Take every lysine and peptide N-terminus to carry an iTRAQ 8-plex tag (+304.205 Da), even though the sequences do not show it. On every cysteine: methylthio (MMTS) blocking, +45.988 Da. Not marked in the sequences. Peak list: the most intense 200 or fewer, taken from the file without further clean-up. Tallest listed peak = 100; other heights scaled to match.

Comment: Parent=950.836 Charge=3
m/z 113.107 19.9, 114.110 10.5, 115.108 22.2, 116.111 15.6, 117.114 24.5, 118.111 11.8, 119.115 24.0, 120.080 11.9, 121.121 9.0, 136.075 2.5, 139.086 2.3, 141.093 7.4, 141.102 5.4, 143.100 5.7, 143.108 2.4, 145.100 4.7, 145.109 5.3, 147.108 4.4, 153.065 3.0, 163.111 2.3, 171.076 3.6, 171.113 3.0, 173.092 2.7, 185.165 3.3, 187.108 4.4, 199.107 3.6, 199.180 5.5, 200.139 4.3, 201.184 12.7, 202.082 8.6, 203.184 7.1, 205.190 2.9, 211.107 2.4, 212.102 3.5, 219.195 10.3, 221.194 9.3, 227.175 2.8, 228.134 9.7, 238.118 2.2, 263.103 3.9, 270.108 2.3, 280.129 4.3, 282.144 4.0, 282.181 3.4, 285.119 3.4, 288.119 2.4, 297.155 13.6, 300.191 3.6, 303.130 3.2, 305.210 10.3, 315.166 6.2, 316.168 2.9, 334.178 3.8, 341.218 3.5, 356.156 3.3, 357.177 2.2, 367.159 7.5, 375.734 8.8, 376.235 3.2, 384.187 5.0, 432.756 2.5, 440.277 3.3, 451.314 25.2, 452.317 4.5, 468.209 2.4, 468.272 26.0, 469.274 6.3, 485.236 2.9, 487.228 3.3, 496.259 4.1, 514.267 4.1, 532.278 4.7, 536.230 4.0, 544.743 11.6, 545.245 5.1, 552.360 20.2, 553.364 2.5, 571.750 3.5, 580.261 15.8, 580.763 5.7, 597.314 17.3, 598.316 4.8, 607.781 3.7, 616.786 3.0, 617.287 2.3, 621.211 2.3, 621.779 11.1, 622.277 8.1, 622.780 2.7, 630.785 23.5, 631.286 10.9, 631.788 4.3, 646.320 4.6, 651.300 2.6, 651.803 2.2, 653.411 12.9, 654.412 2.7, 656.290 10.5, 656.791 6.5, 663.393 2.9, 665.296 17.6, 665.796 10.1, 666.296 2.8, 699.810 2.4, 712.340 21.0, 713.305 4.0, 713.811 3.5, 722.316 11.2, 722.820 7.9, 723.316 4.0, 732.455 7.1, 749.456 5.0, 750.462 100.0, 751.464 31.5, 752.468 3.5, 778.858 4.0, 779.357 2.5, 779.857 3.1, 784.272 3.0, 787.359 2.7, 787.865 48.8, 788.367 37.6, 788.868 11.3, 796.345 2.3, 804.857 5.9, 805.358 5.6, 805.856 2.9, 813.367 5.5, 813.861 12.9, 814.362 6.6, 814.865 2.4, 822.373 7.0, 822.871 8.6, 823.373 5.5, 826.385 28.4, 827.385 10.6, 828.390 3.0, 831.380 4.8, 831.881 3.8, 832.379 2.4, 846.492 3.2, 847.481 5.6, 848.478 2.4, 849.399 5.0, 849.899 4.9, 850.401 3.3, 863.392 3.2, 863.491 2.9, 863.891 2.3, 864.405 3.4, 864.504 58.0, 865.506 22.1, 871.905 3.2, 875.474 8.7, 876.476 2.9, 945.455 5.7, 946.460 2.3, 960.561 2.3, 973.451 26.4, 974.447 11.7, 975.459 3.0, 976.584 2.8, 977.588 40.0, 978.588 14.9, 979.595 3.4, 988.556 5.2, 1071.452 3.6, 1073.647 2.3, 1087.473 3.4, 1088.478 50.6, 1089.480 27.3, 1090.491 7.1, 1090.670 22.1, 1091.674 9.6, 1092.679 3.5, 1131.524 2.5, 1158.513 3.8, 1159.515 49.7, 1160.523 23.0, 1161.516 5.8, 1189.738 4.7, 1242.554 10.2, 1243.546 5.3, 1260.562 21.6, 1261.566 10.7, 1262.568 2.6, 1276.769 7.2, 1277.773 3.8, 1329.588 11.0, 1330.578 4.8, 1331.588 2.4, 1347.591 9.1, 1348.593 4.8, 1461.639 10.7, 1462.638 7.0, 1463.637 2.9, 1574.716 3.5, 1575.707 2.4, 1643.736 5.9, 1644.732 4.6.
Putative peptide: YEDNFDATSNLSVIINPTTK
Probability: 0.99
Other contenders: none
Modified residues: only the fixed ones
Formula: C112[13C]14H200N30[15N]2O42
Order taken from the database: none
Explained peaks:
- 113.107: reporter
- 114.110: reporter
- 115.108: reporter
- 116.111: reporter
- 117.114: reporter
- 118.111: reporter
- 119.115: reporter
- 121.121: reporter
- 136.075: Imm-Y
- 171.113: PT-CO internal
- 173.092: AT internal
- 187.108: SV internal
- 199.107: PT internal
- 199.180: II-CO internal
- 200.139: NL-CO internal
- 202.082: SN internal
- 212.102: NP internal
- 227.175: II internal
- 228.134: NL internal
- 263.103: FD internal
- 270.108: DAT-H2O internal
- 282.181: LSV-H2O internal
- 285.119: TSN-H2O internal
- 288.119: DAT internal
- 297.155: SNL-H2O internal
- 300.191: LSV internal
- 303.130: TSN internal
- 305.210: whole tag
- 315.166: SNL internal
- 316.168: SNL internal isotope
- 341.218: IIN internal
- 375.734: y4 2+
- 376.235: y4 2+ isotope
- 432.756: y5 2+
- 440.277: a1
- 451.314: y1
- 452.317: y1 isotope
- 468.272: b1
- 469.274: b1 isotope
- 552.360: y2
- 553.364: y2 isotope
- 597.314: b2
- 598.316: b2 isotope
- 653.411: y3
- 654.412: y3 isotope
- 712.340: b3
- 732.455: y4-H2O
- 750.462: y4
- 751.464: y4 isotope
- 752.468: y4 2nd isotope
- 826.385: b4
- 827.385: b4 isotope
- 828.390: b4 2nd isotope
- 846.492: y13 2+
- 847.481: y5-NH3
- 848.478: y5-NH3 isotope
- 864.504: y5
- 865.506: y5 isotope
- 945.455: a5
- 946.460: a5 isotope
- 960.561: y6-NH3
- 973.451: b5
- 974.447: b5 isotope
- 975.459: b5 2nd isotope
- 977.588: y6
- 978.588: y6 isotope
- 979.595: y6 2nd isotope
- 1071.452: b6-NH3
- 1073.647: y7-NH3
- 1088.478: b6
- 1089.480: b6 isotope
- 1090.491: b6 2nd isotope
- 1090.670: y7
- 1091.674: y7 isotope
- 1092.679: y7 2nd isotope
- 1131.524: a7
- 1159.515: b7
- 1160.523: b7 isotope
- 1189.738: y8
- 1242.554: b8-H2O
- 1243.546: b8-H2O isotope
- 1260.562: b8
- 1261.566: b8 isotope
- 1262.568: b8 2nd isotope
- 1276.769: y9
- 1277.773: y9 isotope
- 1329.588: b9-H2O
- 1347.591: b9
- 1348.593: b9 isotope
- 1461.639: b10
- 1462.638: b10 isotope
- 1463.637: b10 2nd isotope
- 1574.716: b11
- 1575.707: b11 isotope
- 1643.736: b12-H2O
- 1644.732: b12-H2O isotope

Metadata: The sample was taken from Triticum aestivum. Near-isogenic wheat lines differing at the drought tolerance QTL qDSI.4B.1 on chromosome 4BS (tolerant versus susceptible isolines) were grown under well-watered or drought stress conditions, and flag leaves were sampled 7 days after anthesis. Leaf proteomes were compared by iTRAQ 8-plex labelling to find proteins behind the tolerance, with three biological replicates. Recorded for this sample: strain: near-isogenic line pair qDSI.4B.1-8; material: flag leaf; time: 7 days after anthesis; fraction: 8. Proteins were cut into peptides with trypsin. Mass spectrometer used: Q Exactive HF.